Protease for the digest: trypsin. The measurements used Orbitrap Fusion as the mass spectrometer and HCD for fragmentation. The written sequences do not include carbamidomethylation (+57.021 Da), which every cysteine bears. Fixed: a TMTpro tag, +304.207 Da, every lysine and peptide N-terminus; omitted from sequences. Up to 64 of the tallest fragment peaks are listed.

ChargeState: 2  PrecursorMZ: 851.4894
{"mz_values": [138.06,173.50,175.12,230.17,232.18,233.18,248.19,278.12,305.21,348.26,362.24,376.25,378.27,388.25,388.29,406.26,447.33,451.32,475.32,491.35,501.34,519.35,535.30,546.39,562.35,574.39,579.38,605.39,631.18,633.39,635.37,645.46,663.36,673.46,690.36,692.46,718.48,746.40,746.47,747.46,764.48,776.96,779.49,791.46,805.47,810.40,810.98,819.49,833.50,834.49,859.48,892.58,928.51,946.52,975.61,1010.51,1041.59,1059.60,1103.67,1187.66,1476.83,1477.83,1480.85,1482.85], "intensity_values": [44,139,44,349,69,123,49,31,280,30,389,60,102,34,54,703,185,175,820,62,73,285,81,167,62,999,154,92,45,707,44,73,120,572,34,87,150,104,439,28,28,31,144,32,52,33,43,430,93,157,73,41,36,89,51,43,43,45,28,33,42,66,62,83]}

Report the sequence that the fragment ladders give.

A precursor at m/z 851.4894 with charge 2+ means a neutral mass of 1700.964 Da.

Stepping through the y ions from the C-terminus, beginning from water plus a proton (19.018):
y1 451.32: +432.30 = K(+304.21)
y2 579.38: +128.06 = Q
y3 692.46: +113.08 = L/I
y4 779.49: +87.03 = S
y5 892.58: +113.09 = L/I
Intact peptide (MH+) less the final y ion: 809.39 = a gap that this step does not resolve

b fragments, read from the N-terminus, starting with one proton (1.007):
b1 406.26: +405.25 = T with the terminal +304.21
b2 535.30: +129.04 = E
b3 663.36: +128.06 = Q
b4 810.40: +147.04 = M(+15.99)
b6 1010.51: +200.11 = maybe L/I + S, or T + V; order not shown
Delta (MH+ - H2O - last b): 673.45 = a gap that this step does not resolve

Match: TEQM[Oxidation]ISIQK, calculated mass 1700.963 Da. The masses do not tell L from I, so that choice is not read from the ladders.

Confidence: confident
Explained peaks: 406.26 = b1 | 819.49 = precursor-CH4SO++ | 305.21 = tag ion | 451.32 = y1 | 579.38 = y2 | 779.49 = y4 | 663.36 = b3 | 746.40 = b4-CH4SO | 378.27 = a1 | 946.52 = b6-CH4SO | 692.46 = y3 | 535.30 = b2 | 859.48 = b5-CH4SO | 562.35 = y2-NH3 | 975.61 = y6-CH4SO | 1059.60 = b7-CH4SO | 635.37 = a3 | 1010.51 = b6 | 892.58 = y5 | 810.40 = b4 | 1187.66 = b8-CH4SO | 1103.67 = y7-CH4SO